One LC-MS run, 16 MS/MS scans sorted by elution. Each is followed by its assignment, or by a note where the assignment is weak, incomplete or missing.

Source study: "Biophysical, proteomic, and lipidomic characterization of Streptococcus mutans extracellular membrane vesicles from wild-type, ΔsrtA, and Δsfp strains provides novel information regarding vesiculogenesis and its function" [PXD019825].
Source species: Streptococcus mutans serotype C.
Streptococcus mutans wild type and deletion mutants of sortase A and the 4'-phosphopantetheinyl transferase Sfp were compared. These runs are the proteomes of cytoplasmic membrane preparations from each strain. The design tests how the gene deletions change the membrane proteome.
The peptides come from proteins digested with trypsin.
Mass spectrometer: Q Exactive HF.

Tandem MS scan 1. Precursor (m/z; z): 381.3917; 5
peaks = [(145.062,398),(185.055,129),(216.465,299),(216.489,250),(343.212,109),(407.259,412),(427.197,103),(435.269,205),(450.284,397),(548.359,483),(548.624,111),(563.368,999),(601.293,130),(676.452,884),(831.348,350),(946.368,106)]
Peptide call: SGDDDERESVHLIFRK (confidence 0.90)
Formula: C80H127N25O29
Matched intensity: 60%
Bonds covered: 6 of 15
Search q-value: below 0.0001
Species: Streptococcus mutans
Neutral mass: 1901.922 Da
Order not shown by the fragments: S1-G2, D4-V10, F14-K16
Ion assignments: b2 (145.062); y6++ (407.259); y3 (450.284); y13+++ (548.624); y4 (563.368); y5 (676.452)

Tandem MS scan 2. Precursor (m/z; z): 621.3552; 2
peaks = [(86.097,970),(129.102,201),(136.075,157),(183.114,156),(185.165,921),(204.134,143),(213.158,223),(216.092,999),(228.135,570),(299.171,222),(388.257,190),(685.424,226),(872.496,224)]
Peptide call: LNAAGVATHFIK (confidence 0.90)
Formula: C57H92N16O15
Matched intensity: 42%
Bonds covered: 3 of 11
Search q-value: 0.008
Species: Streptococcus mutans
Neutral mass: 1240.696 Da
Order not shown by the fragments: L1-N2, G5-K12
Ion assignments: imm(L/I) (86.097); y1-H2O (129.102); b2 (228.135); b3 (299.171); y8 (872.496)

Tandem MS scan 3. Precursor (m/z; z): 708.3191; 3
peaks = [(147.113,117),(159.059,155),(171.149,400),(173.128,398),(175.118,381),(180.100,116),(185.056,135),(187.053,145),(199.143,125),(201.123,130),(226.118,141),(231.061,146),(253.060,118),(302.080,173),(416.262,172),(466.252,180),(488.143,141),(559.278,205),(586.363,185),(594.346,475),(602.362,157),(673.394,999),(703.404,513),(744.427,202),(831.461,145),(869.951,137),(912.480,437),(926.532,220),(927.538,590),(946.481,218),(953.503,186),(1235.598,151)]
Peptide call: DDLEGDDKSAMDSASGLIQR (confidence 0.90)
Formula: C84H139N25O37S
Matched intensity: 33%
Bonds covered: 9 of 19
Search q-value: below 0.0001
Species: Streptococcus mutans
Neutral mass: 2121.935 Da
Order not shown by the fragments: L3-K8, S9-M11, G16-L17, I18-Q19
Ion assignments: y1 (175.118); b2 (231.061); y3 (416.262); y5 (586.363); y6 (673.394); y7 (744.427); y8 (831.461); y9 (946.481); y12 (1235.598)

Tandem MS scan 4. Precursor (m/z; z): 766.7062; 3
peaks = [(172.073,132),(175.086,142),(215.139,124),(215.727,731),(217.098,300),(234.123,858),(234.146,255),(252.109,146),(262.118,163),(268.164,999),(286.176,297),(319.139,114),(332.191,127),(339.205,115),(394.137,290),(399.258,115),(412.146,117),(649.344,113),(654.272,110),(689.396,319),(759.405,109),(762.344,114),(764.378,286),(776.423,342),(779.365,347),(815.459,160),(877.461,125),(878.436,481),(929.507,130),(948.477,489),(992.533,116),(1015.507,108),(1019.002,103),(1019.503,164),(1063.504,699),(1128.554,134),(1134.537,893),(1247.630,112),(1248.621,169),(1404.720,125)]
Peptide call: NFGNAYDIFKNHIDNSTLSK (confidence 0.90)
Formula: C102H152N28O33
Matched intensity: 21%
Bonds covered: 7 of 19
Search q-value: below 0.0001
Species: Streptococcus mutans
Neutral mass: 2297.097 Da
Order not shown by the fragments: N1-F2, N4-K10, N11-H12, N15-L18, S19-K20
Ion assignments: a2 (234.123); y2 (234.146); b2 (262.118); b3 (319.139); y6 (649.344); y7 (764.378); y8 (877.461); y18++ (1019.002); y18++ isotope (1019.503); y10 (1128.554)

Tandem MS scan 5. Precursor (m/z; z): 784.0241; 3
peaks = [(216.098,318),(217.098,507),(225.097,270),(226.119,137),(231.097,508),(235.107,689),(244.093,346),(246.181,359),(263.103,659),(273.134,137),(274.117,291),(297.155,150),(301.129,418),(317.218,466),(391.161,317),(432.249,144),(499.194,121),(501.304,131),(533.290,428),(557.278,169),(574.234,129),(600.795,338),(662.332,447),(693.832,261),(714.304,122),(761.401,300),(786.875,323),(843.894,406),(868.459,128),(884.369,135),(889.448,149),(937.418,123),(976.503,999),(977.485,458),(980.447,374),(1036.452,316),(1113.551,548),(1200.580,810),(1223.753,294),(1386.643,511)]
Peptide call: FDQSWNWWSHSQVETDAVK (confidence 0.99)
Formula: C107H144N28O33
Matched intensity: 81%
Bonds covered: 15 of 18
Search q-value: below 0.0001
Species: Streptococcus mutans
Neutral mass: 2349.050 Da
Order not shown by the fragments: F1-D2, S4-W5, V18-K19
Ion assignments: int QS (216.098); int SH (225.097); int ET (231.097); a2 (235.107); int DQ (244.093); y2 (246.181); b2 (263.103); int WN-CO (273.134); int SW (274.117); int WN (301.129); y3 (317.218); b3 (391.161); y4 (432.249); y5 (533.290); y10++ (557.278); int SWNW (574.234); y11++ (600.795); y6 (662.332); y12++ (693.832); y7 (761.401); y13++ (786.875); y14++ (843.894); y8 (889.448); y9 (976.503); y16++ (980.447); y10 (1113.551); y11 (1200.580); y12 (1386.643)

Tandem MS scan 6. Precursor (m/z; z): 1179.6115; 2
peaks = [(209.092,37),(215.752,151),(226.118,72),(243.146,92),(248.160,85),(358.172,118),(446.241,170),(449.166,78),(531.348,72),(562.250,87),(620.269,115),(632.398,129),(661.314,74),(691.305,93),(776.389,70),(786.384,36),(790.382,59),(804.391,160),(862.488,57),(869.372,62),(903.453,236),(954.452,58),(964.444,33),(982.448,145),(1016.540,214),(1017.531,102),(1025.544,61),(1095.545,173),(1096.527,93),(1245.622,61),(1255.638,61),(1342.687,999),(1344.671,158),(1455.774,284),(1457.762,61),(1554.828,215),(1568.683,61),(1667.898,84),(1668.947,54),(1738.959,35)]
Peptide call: NKDFDAIVIPGYYTETGLITK (confidence 0.99)
Formula: C109H168N24O34
Matched intensity: 68%
Bonds covered: 13 of 20
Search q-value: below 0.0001
Species: Streptococcus mutans
Neutral mass: 2357.208 Da
Order not shown by the fragments: N1-K2, F4-D5, G11-Y12, T14-E15, G17-I19, T20-K21
Ion assignments: b2-NH3 (226.118); b2 (243.146); y2 (248.160); b3 (358.172); int DFDA (449.166); y5 (531.348); b5 (620.269); y6 (632.398); b6 (691.305); a7 (776.389); b7-H2O (786.384); b14-H2O++ (790.382); b7 (804.391); y8 (862.488); b8 (903.453); b9 (1016.540); y9 (1025.544); y11 (1245.622); y12 (1342.687); y13 (1455.774); y14 (1554.828); y15 (1667.898); y16 (1738.959)

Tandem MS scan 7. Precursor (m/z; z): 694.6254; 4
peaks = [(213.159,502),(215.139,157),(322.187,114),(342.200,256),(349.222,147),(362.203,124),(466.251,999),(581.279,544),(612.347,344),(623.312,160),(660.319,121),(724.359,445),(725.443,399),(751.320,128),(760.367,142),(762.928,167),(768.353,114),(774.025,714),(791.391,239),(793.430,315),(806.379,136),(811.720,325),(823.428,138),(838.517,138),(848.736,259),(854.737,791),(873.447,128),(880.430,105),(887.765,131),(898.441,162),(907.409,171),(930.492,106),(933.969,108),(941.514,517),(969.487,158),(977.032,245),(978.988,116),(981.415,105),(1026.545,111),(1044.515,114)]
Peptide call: LLRNDLLASFRPQIEDAVTNFSQK (confidence 0.90)
Formula: C123H199N35O38
Matched intensity: 27%
Bonds covered: 9 of 23
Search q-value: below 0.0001
Species: Streptococcus mutans
Neutral mass: 2774.472 Da
Order not shown by the fragments: L1-D5, S9-Q13, I14-D16, N20-F21, S22-K24
Ion assignments: int DLL (342.200); y3 (362.203); b5 (612.347); y5 (623.312); y6 (724.359); b13++ (762.928); y7 (823.428); b7 (838.517); y16++ (933.969); b16++ (941.514); y17++ (969.487); b17++ (977.032)
Another precursor seems to contribute: ALHDNFSIKEGLMTTIHAYTGDQMVLDGPHR, charge 5, m/z 694.34; its peaks: b3 (322.187); y4 (466.251); y5 (581.279); y7 (793.430); b8 (898.441)

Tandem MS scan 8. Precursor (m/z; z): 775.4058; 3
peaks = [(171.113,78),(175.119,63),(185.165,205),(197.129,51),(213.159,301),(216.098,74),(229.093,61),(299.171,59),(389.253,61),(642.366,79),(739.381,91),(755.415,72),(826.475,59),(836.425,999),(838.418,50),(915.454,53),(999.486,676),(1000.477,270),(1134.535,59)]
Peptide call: VLVAQMLATANNVYPTSQTFR (confidence 0.90)
Formula: C103H166N28O31S
Matched intensity: 82%
Bonds covered: 7 of 20
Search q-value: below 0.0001
Species: Streptococcus mutans
Neutral mass: 2323.196 Da
Order not shown by the fragments: V1-L2, V3-M6, L7-A8, T9-V13, T16-F20
Ion assignments: int VA (171.113); y1 (175.119); a2 (185.165); b2 (213.159); int SQ (216.098); int NN (229.093); int VAQ (299.171); b6 (642.366); y6 (739.381); b8 (826.475); y7 (836.425); y8 (999.486)

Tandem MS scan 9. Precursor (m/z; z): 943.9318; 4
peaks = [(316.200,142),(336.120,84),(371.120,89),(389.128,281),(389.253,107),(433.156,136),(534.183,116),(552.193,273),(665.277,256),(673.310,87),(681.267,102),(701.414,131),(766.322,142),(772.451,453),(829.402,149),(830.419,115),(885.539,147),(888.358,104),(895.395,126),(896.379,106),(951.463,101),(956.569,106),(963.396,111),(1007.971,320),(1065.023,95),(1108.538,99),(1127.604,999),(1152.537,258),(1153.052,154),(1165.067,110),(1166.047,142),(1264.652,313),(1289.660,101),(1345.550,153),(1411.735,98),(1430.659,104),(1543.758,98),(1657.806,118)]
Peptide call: SEGDYITFTDTDVNSLDEIDMFHPTYTYINKK (confidence 0.90)
Formula: C168H246N38O59S
Matched intensity: 60%
Bonds covered: 13 of 31
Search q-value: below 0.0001
Species: Streptococcus mutans
Neutral mass: 3771.698 Da
Order not shown by the fragments: S1-D4, T9-D12, N14-L16, D17-I19, D20-M21, P24-I29, N30-K32
Ion assignments: int GDY (336.120); b4-H2O (371.120); b4 (389.128); y3 (389.253); int TDTD (433.156); b5-H2O (534.183); b5 (552.193); b6 (665.277); b7 (766.322); y13++ (829.402); b8-H2O (895.395); y16++ (1007.971); y9 (1127.604); y19++ (1165.067); y10 (1264.652); b12 (1345.550); y11 (1411.735); y24++ (1430.659); y13 (1657.806)

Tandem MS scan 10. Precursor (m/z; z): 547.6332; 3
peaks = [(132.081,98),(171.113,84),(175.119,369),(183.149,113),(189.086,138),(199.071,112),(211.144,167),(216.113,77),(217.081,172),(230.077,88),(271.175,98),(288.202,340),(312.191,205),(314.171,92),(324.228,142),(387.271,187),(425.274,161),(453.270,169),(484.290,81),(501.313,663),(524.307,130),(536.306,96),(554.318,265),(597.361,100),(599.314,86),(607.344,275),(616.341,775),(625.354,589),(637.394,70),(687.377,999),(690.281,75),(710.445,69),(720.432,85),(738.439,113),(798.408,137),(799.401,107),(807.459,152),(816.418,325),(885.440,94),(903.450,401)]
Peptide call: TPLLEALSEADNVLR (confidence 0.99)
Formula: C71H121N19O25
Matched intensity: 96%
Bonds covered: 12 of 14
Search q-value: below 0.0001
Species: Streptococcus mutans
Neutral mass: 1639.878 Da
Order not shown by the fragments: T1-L3
Ion assignments: a2 (171.113); y1 (175.119); int PL-CO (183.149); int SE-CO (189.086); int SE-H2O (199.071); int PL (211.144); int SE (217.081); int DN (230.077); y2-NH3 (271.175); y2 (288.202); b3 (312.191); int LEA (314.171); int PLL (324.228); y3 (387.271); b4 (425.274); int PLLE (453.270); y4-NH3 (484.290); y4 (501.313); int PLLEA (524.307); b5-H2O (536.306); b5 (554.318); a6 (597.361); y5-NH3 (599.314); b6-H2O (607.344); y5 (616.341); b6 (625.354); int PLLEAL (637.394); y6 (687.377); a7 (710.445); b7-H2O (720.432); b7 (738.439); y7-H2O (798.408); b8-H2O (807.459); y7 (816.418); y8-H2O (885.440); y8 (903.450)

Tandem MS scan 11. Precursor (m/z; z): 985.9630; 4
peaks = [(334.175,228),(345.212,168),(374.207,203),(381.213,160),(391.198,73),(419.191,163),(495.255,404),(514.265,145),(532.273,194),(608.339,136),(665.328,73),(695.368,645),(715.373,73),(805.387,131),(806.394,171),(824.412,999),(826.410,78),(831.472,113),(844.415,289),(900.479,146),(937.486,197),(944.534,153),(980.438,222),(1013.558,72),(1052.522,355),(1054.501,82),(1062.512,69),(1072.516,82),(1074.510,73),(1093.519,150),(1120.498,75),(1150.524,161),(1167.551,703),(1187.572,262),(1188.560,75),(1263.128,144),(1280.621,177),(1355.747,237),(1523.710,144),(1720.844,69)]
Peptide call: GTPYIYQGEEIGMTNYPFKDLNELDDIESLNYAK (confidence 0.90)
Formula: C177H262N40O60S
Matched intensity: 67%
Bonds covered: 13 of 33
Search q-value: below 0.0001
Species: Streptococcus mutans
Neutral mass: 3939.823 Da
Order not shown by the fragments: G1-Y4, Y6-Y16, P17-L21, N22-E23, Y32-K34
Ion assignments: int PYI (374.207); y3 (381.213); a4 (391.198); b4 (419.191); y4 (495.255); b5-H2O (514.265); b5 (532.273); y5 (608.339); int PYIYQ (665.328); y6 (695.368); int PFKDLN (715.373); b7-H2O (805.387); y7-H2O (806.394); y7 (824.412); y8 (937.486); y9 (1052.522); y18++ (1062.512); b10-H2O (1120.498); y10-NH3 (1150.524); y10 (1167.551); y11 (1280.621); y13 (1523.710)

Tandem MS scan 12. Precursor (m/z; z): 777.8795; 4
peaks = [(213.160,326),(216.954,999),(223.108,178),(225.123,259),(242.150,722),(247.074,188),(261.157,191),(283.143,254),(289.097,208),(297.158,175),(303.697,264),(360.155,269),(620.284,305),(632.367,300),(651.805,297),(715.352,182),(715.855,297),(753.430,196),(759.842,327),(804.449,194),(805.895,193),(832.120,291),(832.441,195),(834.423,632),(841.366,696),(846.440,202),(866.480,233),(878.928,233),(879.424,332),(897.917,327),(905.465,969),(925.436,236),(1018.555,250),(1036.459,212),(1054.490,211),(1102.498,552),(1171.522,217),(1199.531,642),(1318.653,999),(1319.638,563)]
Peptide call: ALC(cam)QFISYAGQIFYQGQDIASDSIKER (confidence 0.90)
Formula: C138H210N36O44S
Matched intensity: 31%
Bonds covered: 9 of 26
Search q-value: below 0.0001
Species: Streptococcus mutans
Neutral mass: 3107.489 Da
Order not shown by the fragments: A1-Q4, I6-A9, G10-I12, F13-Q15, G16-D18, S21-D22, S23-R27
Ion assignments: b5 (620.284); y5 (632.367); b6-H2O (715.352); y7 (834.423); y15++ (878.928); y23+++ (879.424); y8 (905.465); y9 (1018.555); b9 (1054.490); y12 (1318.653)

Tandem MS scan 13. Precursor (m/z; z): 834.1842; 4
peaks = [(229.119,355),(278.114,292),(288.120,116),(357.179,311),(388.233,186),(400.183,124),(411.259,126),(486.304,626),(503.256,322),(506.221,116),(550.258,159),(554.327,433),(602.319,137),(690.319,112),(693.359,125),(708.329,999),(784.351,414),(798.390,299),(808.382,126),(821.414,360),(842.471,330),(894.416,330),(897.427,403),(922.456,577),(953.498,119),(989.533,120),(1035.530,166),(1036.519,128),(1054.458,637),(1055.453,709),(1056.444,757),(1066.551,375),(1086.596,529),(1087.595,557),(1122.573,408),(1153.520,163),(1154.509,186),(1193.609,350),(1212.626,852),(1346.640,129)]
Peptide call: DIYNIC(cam)LEAQLTALDFIKPGVSAAQVDAAAR (confidence 0.60)
Neutral mass: 3332.708 Da
Ion assignments: b2 (229.119); y7-NH3++ (357.179); y4 (388.233); y5 (503.256); b4 (506.221); y6 (602.319); y13 (1212.626)

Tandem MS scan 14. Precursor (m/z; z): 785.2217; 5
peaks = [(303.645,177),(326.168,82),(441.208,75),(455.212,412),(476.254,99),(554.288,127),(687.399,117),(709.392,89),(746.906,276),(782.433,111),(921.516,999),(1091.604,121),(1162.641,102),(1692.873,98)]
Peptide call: TLIENGFVETIKEAFPEVEVIAGTATAGIPHGAIIADK (confidence 0.60)
Neutral mass: 3921.072 Da
Ion assignments: int PEV (326.168); int PEVE (455.212); b5-NH3 (554.288); y7 (687.399); y15-H2O++ (709.392); y16++ (746.906); y17++ (782.433); y9 (921.516); y11 (1091.604); y12 (1162.641); b15 (1692.873)

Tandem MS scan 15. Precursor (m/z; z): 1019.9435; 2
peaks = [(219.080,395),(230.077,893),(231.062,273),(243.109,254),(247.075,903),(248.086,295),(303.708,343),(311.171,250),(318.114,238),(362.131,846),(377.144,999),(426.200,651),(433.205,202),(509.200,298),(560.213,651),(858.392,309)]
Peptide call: DMAQNPVNDFVADLFGGDN (confidence 0.90)
Formula: C87H127N23O32S
Matched intensity: 92%
Bonds covered: 6 of 18
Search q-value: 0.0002
Species: Streptococcus mutans
Neutral mass: 2037.872 Da
Order not shown by the fragments: D1-M2, Q4-N5, P6-L14, D18-N19
Ion assignments: a2 (219.080); y2-H2O (230.077); y2-NH3 (231.062); int QN (243.109); b2 (247.075); y2 (248.086); int NPV (311.171); b3 (318.114); y4 (362.131); int NDF (377.144); int PVND (426.200); int DFVA (433.205); y5 (509.200); b5 (560.213)

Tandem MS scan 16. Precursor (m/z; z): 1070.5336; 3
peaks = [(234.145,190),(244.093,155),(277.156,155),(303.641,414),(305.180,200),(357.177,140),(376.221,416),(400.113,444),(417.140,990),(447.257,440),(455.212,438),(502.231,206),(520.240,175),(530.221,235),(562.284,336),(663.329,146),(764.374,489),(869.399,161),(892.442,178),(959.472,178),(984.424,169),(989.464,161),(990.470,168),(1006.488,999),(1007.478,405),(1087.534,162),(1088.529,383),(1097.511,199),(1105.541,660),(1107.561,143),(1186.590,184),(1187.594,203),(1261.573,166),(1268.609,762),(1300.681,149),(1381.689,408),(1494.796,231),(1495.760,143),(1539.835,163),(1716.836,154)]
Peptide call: WDDLPELDLYLDQVLLYVNQTTDAAASK (confidence 0.99)
Formula: C145H221N33O49
Matched intensity: 77%
Bonds covered: 18 of 27
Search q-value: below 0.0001
Species: Streptococcus mutans
Neutral mass: 3208.579 Da
Order not shown by the fragments: W1-D3, P5-L7, Y10-V14, S27-K28
Ion assignments: y2 (234.145); int DQ (244.093); int LY (277.156); y3 (305.180); int LDQ (357.177); y4 (376.221); b3 (417.140); y5 (447.257); int DLPE (455.212); a4 (502.231); int YLDQ (520.240); b4 (530.221); y6 (562.284); y7 (663.329); y8 (764.374); b7 (869.399); y9 (892.442); b8 (984.424); y10-NH3 (989.464); y10-NH3 isotope (990.470); y10 (1006.488); y11-H2O (1087.534); y11-NH3 (1088.529); b9 (1097.511); y11 (1105.541); y12 (1268.609); y13 (1381.689); y14 (1494.796)